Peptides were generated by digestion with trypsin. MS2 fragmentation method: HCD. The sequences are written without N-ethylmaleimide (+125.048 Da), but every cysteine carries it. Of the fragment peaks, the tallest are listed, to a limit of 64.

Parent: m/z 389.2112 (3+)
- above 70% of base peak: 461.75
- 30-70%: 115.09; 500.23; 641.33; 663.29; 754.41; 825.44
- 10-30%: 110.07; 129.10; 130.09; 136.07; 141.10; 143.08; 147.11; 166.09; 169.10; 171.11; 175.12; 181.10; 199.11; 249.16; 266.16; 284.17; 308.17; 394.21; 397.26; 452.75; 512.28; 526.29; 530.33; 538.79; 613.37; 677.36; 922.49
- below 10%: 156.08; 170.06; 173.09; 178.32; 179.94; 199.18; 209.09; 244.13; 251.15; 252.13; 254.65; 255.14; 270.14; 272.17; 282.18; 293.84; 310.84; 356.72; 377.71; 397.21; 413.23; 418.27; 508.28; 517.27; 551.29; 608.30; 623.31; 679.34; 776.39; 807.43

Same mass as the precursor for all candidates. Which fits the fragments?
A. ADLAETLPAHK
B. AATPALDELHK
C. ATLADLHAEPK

Answer: B
Matching the b and y ions to the spectrum gives 3 for A, 14 for B and 2 for C.

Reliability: 0.99
Peak assignments: 147.11 y1, 284.17 y2, 397.26 y3, 526.29 y4, 641.33 y5, 754.41 y6, 377.71 y6^2, 825.44 y7, 413.23 y7^2, 922.49 y8, 461.75 y8^2, 308.17 y8^3, 512.28 y9^2, 143.08 b2, 244.13 b3, 129.10 y1-H2O, 130.09 y1-NH3, 266.16 y2-H2O, 508.28 y4-H2O, 254.65 y4-H2O^2, 623.31 y5-H2O, 807.43 y7-H2O, 452.75 y8-H2O^2, 538.79 y10-H2O^2, 394.21 b5-H2O, 115.09 a2, 141.10 internal PA-CO, 169.10 internal PA, 171.11 internal TP-CO, 173.09 internal AT, 181.10 internal TP-H2O, 199.11 internal TP, 251.15 internal LH, 252.13 internal ATP-H2O, 270.14 internal ATP, 282.18 internal PAL, 397.21 internal PALD, 110.07 imm(H)